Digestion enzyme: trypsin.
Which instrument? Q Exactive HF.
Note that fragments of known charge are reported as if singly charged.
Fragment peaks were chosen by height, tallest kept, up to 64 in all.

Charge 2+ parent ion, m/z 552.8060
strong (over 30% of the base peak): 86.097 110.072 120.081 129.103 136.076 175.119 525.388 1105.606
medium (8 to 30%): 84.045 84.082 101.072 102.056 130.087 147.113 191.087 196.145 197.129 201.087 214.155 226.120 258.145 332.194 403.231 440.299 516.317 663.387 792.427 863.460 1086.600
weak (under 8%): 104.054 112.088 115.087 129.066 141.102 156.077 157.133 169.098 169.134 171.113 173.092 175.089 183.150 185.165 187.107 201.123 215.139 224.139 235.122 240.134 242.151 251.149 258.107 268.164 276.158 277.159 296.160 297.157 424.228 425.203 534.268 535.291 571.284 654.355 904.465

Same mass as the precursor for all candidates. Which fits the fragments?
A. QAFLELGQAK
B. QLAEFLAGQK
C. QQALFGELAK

QLAEFLAGQK, listed as B. Matches among the b and y ions: 3 for A, 8 for B and 1 for C.

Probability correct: 0.99
Peak annotations: 86.097 imm. L/I, 129.103 y(1)-H2O, 120.081 imm. F, 863.460 y(8), 84.082 imm. K-NH3, 147.113 y(1), 403.231 y(4), 101.072 a(1), 84.045 imm. E-H2O, 214.155 a(2), 663.387 y(6), 258.145 y(2)-NH3, 332.194 y(3), 102.056 imm. E, 792.427 y(7), 130.087 y(1)-NH3, 516.317 y(5), 224.139 b(2)-H2O, 571.284 b(5)-H2O, 242.151 b(2), 425.203 b(4)-NH3, 296.160 b(3)-NH3